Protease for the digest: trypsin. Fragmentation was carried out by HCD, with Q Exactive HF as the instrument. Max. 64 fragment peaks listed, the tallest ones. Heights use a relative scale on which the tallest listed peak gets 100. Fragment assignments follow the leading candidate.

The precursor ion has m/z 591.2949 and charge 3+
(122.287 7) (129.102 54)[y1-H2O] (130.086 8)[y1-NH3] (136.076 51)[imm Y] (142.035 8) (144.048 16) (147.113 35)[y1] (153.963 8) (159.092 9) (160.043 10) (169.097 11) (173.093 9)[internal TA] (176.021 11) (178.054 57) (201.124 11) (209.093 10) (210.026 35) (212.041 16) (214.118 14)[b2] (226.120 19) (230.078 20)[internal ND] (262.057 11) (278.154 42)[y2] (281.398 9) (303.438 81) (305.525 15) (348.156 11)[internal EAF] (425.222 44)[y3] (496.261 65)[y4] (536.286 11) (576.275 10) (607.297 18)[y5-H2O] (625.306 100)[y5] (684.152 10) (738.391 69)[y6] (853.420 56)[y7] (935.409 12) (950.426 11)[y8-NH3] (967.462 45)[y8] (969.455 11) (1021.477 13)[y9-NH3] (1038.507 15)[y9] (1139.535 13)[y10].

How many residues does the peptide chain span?
Its length is 15 residues.

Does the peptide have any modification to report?
None to report.

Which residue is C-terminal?
K, lysine.

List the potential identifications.
- VNKQYTANDLEAFMK (secure)

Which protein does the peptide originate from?
Regulatory protein zeste (Dvir\GJ22350, A0A0Q9WDM7), residues 6 to 20.

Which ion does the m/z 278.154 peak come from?
m/z 278.154 is identified as y2, representing the last 2 residues (MK), charge 1+.

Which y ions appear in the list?
y1, y2, y3, y4, y5, y6, y7, y8, y9 and y10.